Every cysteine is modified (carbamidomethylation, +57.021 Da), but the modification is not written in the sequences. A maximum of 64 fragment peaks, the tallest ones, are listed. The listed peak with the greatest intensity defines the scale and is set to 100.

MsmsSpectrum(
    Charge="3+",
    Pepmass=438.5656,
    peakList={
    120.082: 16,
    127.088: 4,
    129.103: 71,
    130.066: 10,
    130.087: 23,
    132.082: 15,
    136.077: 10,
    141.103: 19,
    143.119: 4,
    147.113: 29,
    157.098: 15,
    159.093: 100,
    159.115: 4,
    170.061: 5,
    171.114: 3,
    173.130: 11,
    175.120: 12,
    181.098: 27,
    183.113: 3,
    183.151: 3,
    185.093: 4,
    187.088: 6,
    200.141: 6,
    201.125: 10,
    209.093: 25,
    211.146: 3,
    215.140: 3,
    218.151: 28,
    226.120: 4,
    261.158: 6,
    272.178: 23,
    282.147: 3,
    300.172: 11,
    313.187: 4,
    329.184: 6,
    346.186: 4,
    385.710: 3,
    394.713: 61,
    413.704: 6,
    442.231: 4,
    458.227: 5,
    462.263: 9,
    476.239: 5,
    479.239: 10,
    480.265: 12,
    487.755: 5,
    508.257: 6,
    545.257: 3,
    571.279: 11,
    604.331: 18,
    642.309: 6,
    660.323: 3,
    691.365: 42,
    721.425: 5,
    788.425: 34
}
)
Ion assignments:
- 147.11: y1
- 218.15: y2
- 476.24: y4
- 604.33: y5
- 691.37: y6
- 346.19: y6(2+)
- 788.43: y7
- 394.71: y7(2+)
- 487.76: y8(2+)
- 129.10: y1-H2O
- 130.09: y1-NH3
- 200.14: y2-H2O
- 201.13: y2-NH3
- 329.18: y3-H2O
- 458.23: y4-H2O
- 385.71: y7-H2O(2+)
- 479.24: y8-NH3(2+)
- 209.09: b2-H2O
- 508.26: b4-H2O
- 157.10: int(PS-CO)
- 183.15: int(PL-CO)
- 185.09: int(PS)
- 211.15: int(PL)
- 272.18: int(LW-CO)
- 300.17: int(LW)
- 313.19: int(PSK)
- 442.23: int(PSKE)
- 571.28: int(PSKEE)
- 642.31: int(PSKEEA)
- 159.09: immonium W
Likeliest peptide: EPLWPSKEEAK
Estimated probability: 0.99
Chemical formula: C60H92N14O19; Calculated mass: 1312.6663 Da; Precursor error: +6.6 ppm; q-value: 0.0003; From protein: Probable fructokinase-1 (At2g31390, Q9SID0); Position in protein: 175-185; Organism: Arabidopsis thaliana; Observed mass: 1312.675 Da

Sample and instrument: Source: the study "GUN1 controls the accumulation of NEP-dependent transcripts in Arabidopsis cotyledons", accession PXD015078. In terms of species, the sample is from Arabidopsis thaliana. The sample: strain: Col-0; genotype: wild type; material: seedlings (cotyledons); treatment: lincomycin; time: 6 days after sowing; extract: soluble protein fraction. The peptides result from digestion with trypsin. Acquisition instrument: Q Exactive.